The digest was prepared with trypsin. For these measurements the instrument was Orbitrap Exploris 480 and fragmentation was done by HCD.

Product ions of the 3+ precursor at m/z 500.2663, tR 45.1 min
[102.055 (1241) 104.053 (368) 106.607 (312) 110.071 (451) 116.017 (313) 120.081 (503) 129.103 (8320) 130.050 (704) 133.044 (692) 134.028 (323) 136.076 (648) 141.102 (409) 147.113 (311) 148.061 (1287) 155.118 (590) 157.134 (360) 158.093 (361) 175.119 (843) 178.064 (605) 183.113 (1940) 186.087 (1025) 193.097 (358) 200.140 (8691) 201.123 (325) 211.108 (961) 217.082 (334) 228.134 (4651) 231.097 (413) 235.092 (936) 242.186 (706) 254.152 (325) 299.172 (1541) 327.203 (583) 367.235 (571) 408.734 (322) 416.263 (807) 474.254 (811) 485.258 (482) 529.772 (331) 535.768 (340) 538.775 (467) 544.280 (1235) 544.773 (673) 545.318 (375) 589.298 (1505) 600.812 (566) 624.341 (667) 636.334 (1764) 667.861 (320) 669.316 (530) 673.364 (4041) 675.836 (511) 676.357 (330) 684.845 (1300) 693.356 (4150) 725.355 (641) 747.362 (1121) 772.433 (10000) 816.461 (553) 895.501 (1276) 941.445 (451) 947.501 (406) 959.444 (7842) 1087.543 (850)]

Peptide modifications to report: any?
Nope.

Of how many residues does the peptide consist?
Peptide length = 13 residues.

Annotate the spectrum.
[(148.061, "y1 +E"), (235.092, "y2 +S"), (747.362, "y6"), (959.444, "y8 +PD"), (1087.543, "y9 +K"), (600.812, "y10++ +L"), (636.334, "y11++ +A"), (693.356, "y12++ +N"), (228.134, "b2 +LN"), (299.172, "b3 +A"), (130.050, "y1-H2O"), (217.082, "y2-H2O"), (684.845, "y12-NH3++"), (211.108, "b2-NH3"), (624.341, "b11-NH3++"), (667.861, "b12-NH3++"), (200.140, "a2"), (158.093, "int NA-CO"), (186.087, "int NA"), (242.186, "int LK"), (725.355, "int PDNRIE"), (102.055, "imm. E")]

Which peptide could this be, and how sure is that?
1) LNALKPDNRIESE (0.99)